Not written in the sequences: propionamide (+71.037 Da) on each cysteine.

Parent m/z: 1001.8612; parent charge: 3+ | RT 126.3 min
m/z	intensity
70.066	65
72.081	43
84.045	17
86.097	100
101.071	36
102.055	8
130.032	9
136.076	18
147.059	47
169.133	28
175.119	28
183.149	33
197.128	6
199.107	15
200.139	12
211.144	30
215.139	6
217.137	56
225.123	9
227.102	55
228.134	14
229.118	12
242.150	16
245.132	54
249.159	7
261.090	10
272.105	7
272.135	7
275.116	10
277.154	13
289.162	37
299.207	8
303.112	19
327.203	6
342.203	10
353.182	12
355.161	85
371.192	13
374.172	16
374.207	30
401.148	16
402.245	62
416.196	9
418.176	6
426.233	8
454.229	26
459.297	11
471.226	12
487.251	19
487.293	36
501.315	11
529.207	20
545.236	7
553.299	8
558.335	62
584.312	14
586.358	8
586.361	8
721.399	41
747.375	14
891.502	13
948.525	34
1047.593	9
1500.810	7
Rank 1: LMEPIYLVEIQCPEQVVGGIYGVLNR
Confidence: near certain, 99%
Theoretical neutral mass: 3002.5609 Da
Intensity explained: 89%
Backbone bonds with an ion: 15 of 25
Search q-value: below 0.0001
Protein: Elongation factor 2 (EEF2, P13639)
Protein positions: 740-765
Species: Homo sapiens
Measured neutral mass: 3002.562 Da
Assigned peaks:
70.066	65	immonium P
72.081	43	immonium V
84.045	17	immonium E-H2O
86.097	100	immonium L/I
101.071	36	immonium Q
102.055	8	immonium E
130.032	9	unassigned
136.076	18	immonium Y
147.059	47	unassigned
169.133	28	unassigned
175.119	28	y_1
183.149	33	int PI-CO
197.128	6	unassigned
199.107	15	int EP-CO
200.139	12	int QV-CO
211.144	30	int PI
215.139	6	unassigned
217.137	56	a_2
225.123	9	unassigned
227.102	55	int EP
228.134	14	int QV
229.118	12	int VE
242.150	16	int IQ
245.132	54	b_2
249.159	7	int IY-CO
261.090	10	int ME
272.105	7	int CP
272.135	7	y_2-NH3
275.116	10	int QC-CO
277.154	13	int IY
289.162	37	y_2
299.207	8	unassigned
303.112	19	int QC
327.203	6	int QVV
342.203	10	int LVE
353.182	12	int EIQ-H2O
355.161	85	int PEQ
371.192	13	int EIQ
374.172	16	b_3
374.207	30	int PIY
401.148	16	int CPE
402.245	62	y_3
416.196	9	int IQC
418.176	6	unassigned
426.233	8	unassigned
454.229	26	int PEQV
459.297	11	unassigned
471.226	12	b_4
487.251	19	unassigned
487.293	36	int PIYL
501.315	11	y_4
529.207	20	int QCPE
545.236	7	int EIQC
553.299	8	int PEQVV
558.335	62	y_5
584.312	14	b_5
586.358	8	int PIYLV
586.361	8	unassigned
721.399	41	y_6
747.375	14	b_6
891.502	13	y_8
948.525	34	y_9
1047.593	9	y_10
1500.810	7	y_14

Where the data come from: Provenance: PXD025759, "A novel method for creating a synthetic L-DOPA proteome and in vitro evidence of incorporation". Source organism: Homo sapiens. Conditions of this sample: strain: SH-SY5Y; material: cell lysate tryptic digest (pooled, untreated cells); treatment: none (unconverted control digest); dose: none. Digestion enzyme: trypsin. The instrument was Q Exactive.